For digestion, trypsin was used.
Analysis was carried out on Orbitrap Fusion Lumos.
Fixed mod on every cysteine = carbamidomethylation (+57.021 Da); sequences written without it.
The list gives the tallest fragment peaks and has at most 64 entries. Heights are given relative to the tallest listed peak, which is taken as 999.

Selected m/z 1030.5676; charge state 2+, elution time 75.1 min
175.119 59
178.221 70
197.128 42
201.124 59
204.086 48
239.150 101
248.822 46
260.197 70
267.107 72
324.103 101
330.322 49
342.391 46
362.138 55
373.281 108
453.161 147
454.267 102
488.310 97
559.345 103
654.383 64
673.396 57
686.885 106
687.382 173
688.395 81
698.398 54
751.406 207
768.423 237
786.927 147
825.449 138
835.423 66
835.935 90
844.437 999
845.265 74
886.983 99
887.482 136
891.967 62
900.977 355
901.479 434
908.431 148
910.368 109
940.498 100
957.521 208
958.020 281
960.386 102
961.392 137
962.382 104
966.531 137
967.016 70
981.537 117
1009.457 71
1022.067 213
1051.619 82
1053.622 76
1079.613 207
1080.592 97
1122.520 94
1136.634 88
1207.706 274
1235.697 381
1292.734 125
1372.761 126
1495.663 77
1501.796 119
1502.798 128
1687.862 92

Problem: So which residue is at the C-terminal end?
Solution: It is lysine (K).

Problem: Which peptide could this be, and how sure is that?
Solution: {"VRAPMVNPTLGVHEADLLK": 0.99}

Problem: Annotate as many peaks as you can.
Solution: 260.197: y2 | 373.281: y3 | 488.310: y4 | 559.345: y5 | 688.395: y6 | 825.449: y7 | 981.537: y9 | 1292.734: y12 | 654.383: b6 | 768.423: b7 | 966.531: b9 | 1079.613: b10 | 1136.634: b11 | 1235.697: b12 | 1372.761: b13 | 686.885: b13^2 | 1501.796: b14 | 751.406: b14^2 | 786.927: b15^2 | 1687.862: b16 | 844.437: b16^2 | 900.977: b17^2 | 957.521: b18^2 | 239.150: b2-17 | 835.423: b16-18^2 | 835.935: b16-17^2 | 891.967: b17-18^2 | 1051.619: a10 | 1207.706: a12 | 1022.067: prec-17^2 | 267.107: internal HE | 687.382: b13^2 13C | 901.479: b17^2 13C | 958.020: b18^2 13C | 1502.798: b14 13C

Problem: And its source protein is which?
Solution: NAD(P) transhydrogenase, mitochondrial (NNT, Q13423), residues 128 to 146.

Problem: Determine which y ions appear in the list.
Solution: y2, y3, y4, y5, y6, y7, y9 and y12.